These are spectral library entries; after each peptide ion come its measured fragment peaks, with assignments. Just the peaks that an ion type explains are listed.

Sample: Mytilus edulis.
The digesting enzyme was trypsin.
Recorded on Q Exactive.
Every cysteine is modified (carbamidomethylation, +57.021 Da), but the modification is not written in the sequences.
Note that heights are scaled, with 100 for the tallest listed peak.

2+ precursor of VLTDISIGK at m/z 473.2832
72.08  55 V immonium; 74.06  7 T immonium; 84.08  32 K-17 immonium; 86.10  100 L/I immonium; 129.10  57 y1-18;
130.09  4 y1-17; 147.11  9 y1; 185.16  41 a2; 204.13  12 y2; 213.16  11 b2;
258.14  3 internal SIG; 317.22  7 y3; 330.16  4 internal LTD; 414.74  3 y8-18^2; 417.20  6 internal TDIS;
517.33  8 y5; 632.36  7 y6; 733.41  27 y7; 846.50  5 y8
Confidence in the match: 99%